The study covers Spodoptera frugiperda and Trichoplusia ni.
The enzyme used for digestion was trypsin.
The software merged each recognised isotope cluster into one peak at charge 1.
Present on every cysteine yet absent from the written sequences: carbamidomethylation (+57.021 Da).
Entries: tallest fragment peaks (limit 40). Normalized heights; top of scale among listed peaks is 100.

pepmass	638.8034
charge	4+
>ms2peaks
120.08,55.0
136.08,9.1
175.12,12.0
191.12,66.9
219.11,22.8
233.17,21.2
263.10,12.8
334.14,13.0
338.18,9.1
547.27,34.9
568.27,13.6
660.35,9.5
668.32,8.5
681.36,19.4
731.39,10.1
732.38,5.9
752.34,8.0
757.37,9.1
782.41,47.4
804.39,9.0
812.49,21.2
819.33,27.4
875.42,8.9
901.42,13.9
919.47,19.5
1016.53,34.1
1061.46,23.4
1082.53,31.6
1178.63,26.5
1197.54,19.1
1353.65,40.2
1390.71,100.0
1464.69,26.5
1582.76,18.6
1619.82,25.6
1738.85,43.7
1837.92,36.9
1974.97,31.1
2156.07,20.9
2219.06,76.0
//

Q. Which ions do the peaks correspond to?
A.
120.08: F immonium
136.08: Y immonium
175.12: y1
191.12: a2
219.11: b2
263.10: internal FD
334.14: b3
568.27: y4
668.32: y11-H2O²⁺
681.36: y5
782.41: y6
919.47: y7
1082.53: y8
1353.65: y11
1464.69: y12-NH3
1582.76: y13
1738.85: y15
1837.92: y16
1974.97: y17
2219.06: y19

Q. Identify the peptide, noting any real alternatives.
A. AFDPM[+15.9949]HVGVTQGVDYHTLTYER
How sure: 99%

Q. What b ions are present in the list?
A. b2 and b3.

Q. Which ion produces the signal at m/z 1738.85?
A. Ion y15 is the peak at m/z 1738.85: the last 15 residues (GVTQGVDYHTLTYER), charge 1+.

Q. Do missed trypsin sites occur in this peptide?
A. Missed cleavages: none.

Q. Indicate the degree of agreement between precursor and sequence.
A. The calculated m/z is 638.8023, so the error is +1.7 ppm.